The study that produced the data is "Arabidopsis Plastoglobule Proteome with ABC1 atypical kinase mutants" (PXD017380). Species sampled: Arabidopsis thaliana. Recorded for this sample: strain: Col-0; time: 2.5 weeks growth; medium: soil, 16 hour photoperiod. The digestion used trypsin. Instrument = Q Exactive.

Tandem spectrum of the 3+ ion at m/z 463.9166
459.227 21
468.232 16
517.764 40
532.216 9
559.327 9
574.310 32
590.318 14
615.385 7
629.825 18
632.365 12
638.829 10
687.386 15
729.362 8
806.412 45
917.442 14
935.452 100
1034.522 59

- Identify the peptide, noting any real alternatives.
  LEIVEC(+71.04)DLEKK [good]

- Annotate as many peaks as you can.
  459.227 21 y7-H2O^2
468.232 16 y7^2
517.764 40 y8^2
532.216 9 n/a
559.327 9 n/a
574.310 32 y9^2
590.318 14 n/a
615.385 7 n/a
629.825 18 y10-H2O^2
632.365 12 y5
638.829 10 y10^2
687.386 15 n/a
729.362 8 n/a
806.412 45 y6
917.442 14 y7-H2O
935.452 100 y7
1034.522 59 y8

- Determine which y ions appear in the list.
  y5, y6, y7, y8, y9 and y10.

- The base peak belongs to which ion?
  m/z 935.452: y7, the last 7 residues (ECDLEKK), charge 1+.

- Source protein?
  Protein TIC 62, chloroplastic (TIC62, Q8H0U5), residues 143 to 153 (not unique: other genes encoding it, 4).

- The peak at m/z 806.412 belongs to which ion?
  m/z 806.412 is labelled y6, which refers to the last 6 residues (CDLEKK), charge 1+.